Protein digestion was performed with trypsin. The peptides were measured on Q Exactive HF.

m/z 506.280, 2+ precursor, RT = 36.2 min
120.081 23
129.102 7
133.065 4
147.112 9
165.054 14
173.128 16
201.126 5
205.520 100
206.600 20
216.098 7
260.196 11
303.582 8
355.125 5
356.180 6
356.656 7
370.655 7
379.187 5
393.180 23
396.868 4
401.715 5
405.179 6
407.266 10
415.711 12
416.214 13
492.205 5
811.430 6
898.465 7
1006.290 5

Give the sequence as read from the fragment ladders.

The precursor has m/z 506.280 and charge 2+, which gives a neutral mass of 1010.545 Da.

Beginning at water plus a proton (19.018), read the y ions from the C-terminus:
y1 147.112: +128.094 = K
y2 260.196: +113.084 = L/I
y3 407.266: +147.070 = F
y 811.430: +404.164 = an unread stretch
y 898.465: +87.035 = S
From the final y ion to the whole peptide (MH+): 113.09 = L/I

Partial sequence: LS{404.164}FLK. L is written for L/I.

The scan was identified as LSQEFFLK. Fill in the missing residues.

404.164: QEF, 404.170 by calculation
Its calculated mass is 1010.544 Da, and the precursor gives 1010.545.

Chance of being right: 99%
Matched peaks: {"120.081": "imm(F)", "129.102": "y1-H2O", "147.112": "y1", "173.128": "a2", "201.126": "b2", "260.196": "y2", "405.179": "internal-QEF", "407.266": "y3", "492.205": "internal-SQEF", "811.430": "y6", "898.465": "y7"}